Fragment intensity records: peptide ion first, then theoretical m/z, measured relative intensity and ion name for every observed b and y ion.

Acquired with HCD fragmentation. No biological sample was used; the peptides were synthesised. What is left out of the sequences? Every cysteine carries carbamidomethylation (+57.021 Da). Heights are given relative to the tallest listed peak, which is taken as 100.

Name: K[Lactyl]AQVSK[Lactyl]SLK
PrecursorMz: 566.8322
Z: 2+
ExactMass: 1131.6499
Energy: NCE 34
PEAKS
147.113 [76] [y1]; 260.197 [12] [y2]; 272.160 [46] [b2]; 347.229 [35] [y3]
400.219 [42] [b3]; 547.345 [26] [y4]; 634.377 [63] [y5]; 733.445 [47] [y6]
861.504 [100] [y7]; 932.541 [88] [y8]

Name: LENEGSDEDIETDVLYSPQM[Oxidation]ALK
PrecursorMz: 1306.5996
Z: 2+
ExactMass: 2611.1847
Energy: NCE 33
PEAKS
243.134 [58] [b2]; 260.197 [20] [y2]; 331.234 [22] [y3]; 357.177 [31] [b3]
478.269 [57] [y4]; 486.219 [17] [b4]; 703.381 [94] [y6]; 790.413 [100] [y7]
953.476 [34] [y8]; 1066.560 [54] [y9]

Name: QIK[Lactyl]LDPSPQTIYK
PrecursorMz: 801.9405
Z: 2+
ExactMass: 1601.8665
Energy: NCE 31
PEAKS
147.113 [15] [y1]; 242.150 [15] [b2]; 310.176 [25] [y2]; 375.213 [4] [y6^2+]
423.260 [11] [y3]; 427.735 [1] [b7^2+]; 442.266 [30] [b3]; 467.256 [6] [y8^2+]
524.308 [9] [y4]; 555.350 [3] [b4]; 652.366 [23] [y5]; 670.377 [3] [b5]
681.369 [4] [y11^2+]; 749.419 [27] [y6]; 836.451 [10] [y7]; 854.462 [3] [b7]
933.504 [100] [y8]; 1048.531 [21] [y9]; 1161.615 [17] [y10]; 1361.731 [15] [y11]

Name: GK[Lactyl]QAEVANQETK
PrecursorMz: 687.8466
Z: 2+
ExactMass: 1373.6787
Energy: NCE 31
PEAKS
147.113 [40] [y1]; 248.160 [19] [y2]; 258.145 [100] [b2]; 377.203 [9] [y3]
386.203 [33] [b3]; 457.241 [20] [b4]; 505.262 [9] [y4]; 559.278 [2] [y10^2+]
564.270 [1] [b10^2+]; 586.283 [6] [b5]; 619.305 [21] [y5]; 659.336 [1] [y11^2+]
685.352 [6] [b6]; 690.342 [45] [y6]; 756.389 [1] [b7]; 789.410 [45] [y7]
918.453 [35] [y8]; 989.490 [44] [y9]; 998.490 [1] [b9]; 1117.548 [31] [y10]
1228.580 [1] [b11]

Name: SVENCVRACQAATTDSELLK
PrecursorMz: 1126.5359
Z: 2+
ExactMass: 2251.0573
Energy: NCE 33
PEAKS
147.113 [29] [y1]; 260.197 [10] [y2]; 316.150 [18] [b3]; 373.281 [9] [y3]
502.324 [24] [y4]; 589.356 [93] [y5]; 704.383 [100] [y6]

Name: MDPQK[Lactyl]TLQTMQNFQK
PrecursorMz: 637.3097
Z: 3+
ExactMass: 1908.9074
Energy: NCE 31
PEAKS
138.089 [11] [y2^2+]; 147.113 [92] [y1]; 247.075 [42] [b2]; 275.171 [16] [y2]
336.655 [15] [b5^2+]; 398.195 [9] [y6^2+]; 422.240 [16] [y3]; 448.718 [6] [y7^2+]
472.186 [6] [b4]; 507.750 [3] [b8^2+]; 536.283 [100] [y4]; 619.814 [26] [y10^2+]
664.341 [65] [y5]; 672.302 [58] [b5]; 773.350 [73] [b6]; 795.382 [43] [y6]
832.427 [4] [y13^2+]; 882.408 [4] [b14^2+]; 886.434 [33] [b7]; 896.429 [68] [y7]
1014.492 [11] [b8]; 1024.488 [11] [y8]; 1238.620 [13] [y10]

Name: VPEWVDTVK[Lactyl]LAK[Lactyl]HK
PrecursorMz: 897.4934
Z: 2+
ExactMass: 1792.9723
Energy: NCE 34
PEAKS
147.113 [26] [y1]; 197.128 [30] [b2]; 284.172 [27] [y2]; 326.171 [51] [b3]
484.288 [32] [y3]; 512.250 [36] [b4]; 555.325 [31] [y4]; 668.409 [19] [y5]
847.959 [41] [y13^2+]; 868.525 [51] [y6]; 967.594 [16] [y7]; 1068.641 [33] [y8]
1183.668 [100] [y9]; 1282.737 [41] [y10]; 1468.816 [39] [y11]; 1597.858 [18] [y12]

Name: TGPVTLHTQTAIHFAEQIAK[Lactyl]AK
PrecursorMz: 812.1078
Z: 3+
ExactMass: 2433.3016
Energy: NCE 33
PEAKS
147.113 [100] [y1]; 159.076 [22] [b2]; 218.150 [41] [y2]; 256.129 [43] [b3]
355.198 [18] [b4]; 418.266 [64] [y3]; 456.245 [14] [b5]; 489.303 [35] [y4]
602.387 [14] [y5]; 607.830 [35] [y10^2+]; 679.365 [16] [b13^2+]; 730.446 [35] [y6]
807.436 [20] [b8]; 859.488 [22] [y7]; 930.525 [54] [y8]; 935.495 [33] [b9]
973.510 [40] [b18^2+]; 1077.594 [41] [y9]; 1220.663 [38] [b12]